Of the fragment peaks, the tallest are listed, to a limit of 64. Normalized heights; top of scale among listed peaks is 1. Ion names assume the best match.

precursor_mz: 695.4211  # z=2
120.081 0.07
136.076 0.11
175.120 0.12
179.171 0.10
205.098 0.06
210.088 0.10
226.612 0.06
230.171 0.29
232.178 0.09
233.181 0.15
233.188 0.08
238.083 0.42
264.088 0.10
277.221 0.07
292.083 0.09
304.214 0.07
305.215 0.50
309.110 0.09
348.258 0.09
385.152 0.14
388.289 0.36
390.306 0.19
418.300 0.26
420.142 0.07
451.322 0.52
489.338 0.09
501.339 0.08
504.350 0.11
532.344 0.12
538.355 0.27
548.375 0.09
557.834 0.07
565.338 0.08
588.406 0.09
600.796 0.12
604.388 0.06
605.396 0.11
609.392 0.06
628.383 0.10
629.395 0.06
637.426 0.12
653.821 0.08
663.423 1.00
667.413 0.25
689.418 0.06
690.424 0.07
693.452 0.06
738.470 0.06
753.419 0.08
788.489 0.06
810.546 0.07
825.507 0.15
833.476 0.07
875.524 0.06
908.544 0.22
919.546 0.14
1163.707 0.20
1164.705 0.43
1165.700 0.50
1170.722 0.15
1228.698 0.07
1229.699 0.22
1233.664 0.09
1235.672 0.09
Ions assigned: 451.322 -> y1 | 538.355 -> y2 | 637.426 -> y3 | 738.470 -> y4 | 825.507 -> y5 | 418.300 -> b1 | 565.338 -> b2 | 753.419 -> b4 | 908.544 -> y6-CH4SO | 501.339 -> b2-CH4SO | 689.418 -> b4-CH4SO | 788.489 -> b5-CH4SO | 875.524 -> b6-CH4SO | 390.306 -> a1 | 663.423 -> parent-CH4SO²⁺ | 305.215 -> cleaved tag
First choice: (+304.21)-LM(+15.99)STVSK(+304.21) (confidence 99%)
Mass error: +5.9 ppm
Backbone bonds with an ion: 6 of 6
Protein's organism: Mus musculus
Stretches of unproven order: none

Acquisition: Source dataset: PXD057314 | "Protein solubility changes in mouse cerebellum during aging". This sample is of Mus musculus origin. Recorded for this sample: run type: fraction series; material: cerebellum; fraction: 30. Enzymatic digestion was performed using trypsin. Acquisition: HCD on Orbitrap Exploris 480.